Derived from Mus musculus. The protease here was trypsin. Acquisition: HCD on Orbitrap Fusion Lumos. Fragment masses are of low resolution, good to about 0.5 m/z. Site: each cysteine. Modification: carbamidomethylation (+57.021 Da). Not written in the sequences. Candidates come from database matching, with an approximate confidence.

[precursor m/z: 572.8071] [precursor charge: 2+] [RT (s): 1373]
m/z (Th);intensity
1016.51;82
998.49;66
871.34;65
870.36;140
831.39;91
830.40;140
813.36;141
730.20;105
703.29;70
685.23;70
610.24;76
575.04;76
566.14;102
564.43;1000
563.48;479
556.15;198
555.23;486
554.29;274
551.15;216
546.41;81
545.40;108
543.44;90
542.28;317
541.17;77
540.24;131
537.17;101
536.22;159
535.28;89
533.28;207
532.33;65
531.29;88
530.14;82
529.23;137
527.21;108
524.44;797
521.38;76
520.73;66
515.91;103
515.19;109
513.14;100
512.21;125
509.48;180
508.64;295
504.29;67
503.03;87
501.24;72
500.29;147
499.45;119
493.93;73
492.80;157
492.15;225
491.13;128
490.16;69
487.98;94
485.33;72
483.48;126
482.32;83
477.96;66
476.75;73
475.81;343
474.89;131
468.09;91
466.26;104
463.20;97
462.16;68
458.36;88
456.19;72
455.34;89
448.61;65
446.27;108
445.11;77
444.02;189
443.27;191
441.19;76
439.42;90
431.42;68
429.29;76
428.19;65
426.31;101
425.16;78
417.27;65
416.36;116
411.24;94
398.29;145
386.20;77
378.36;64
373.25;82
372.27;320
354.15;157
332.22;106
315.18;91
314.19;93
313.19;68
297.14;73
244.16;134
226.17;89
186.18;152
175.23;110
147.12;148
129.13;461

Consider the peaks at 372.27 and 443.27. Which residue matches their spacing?
The observed gap, 71.00, agrees with the residue mass of alanine (A), 71.04.

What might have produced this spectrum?
1) KGEGAQNQGKK (highly likely)

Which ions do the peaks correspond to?
129.13 [y(1)-H2O]; 147.12 [y(1)]; 186.18 [b(2)]; 297.14 [b(3)-H2O]; 315.18 [b(3)]; 332.22 [y(3)]; 354.15 [b(4)-H2O]; 372.27 [b(4)]; 373.25 [b(4) isotope]; 425.16 [b(5)-H2O]; 443.27 [b(5)]; 554.29 [b(6)-NH3]; 563.48 [prec-H2O 2+]; 813.36 [b(8)]; 830.40 [y(8)]; 831.39 [y(8) isotope]; 870.36 [b(9)]; 871.34 [b(9) isotope]; 1016.51 [y(10)]

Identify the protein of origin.
Ribosome-binding protein 1 (Rrbp1, Q99PL5), residues 210 to 220.

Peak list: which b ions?
b2, b3, b4, b5, b8 and b9.

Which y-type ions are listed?
y1, y3, y8 and y10.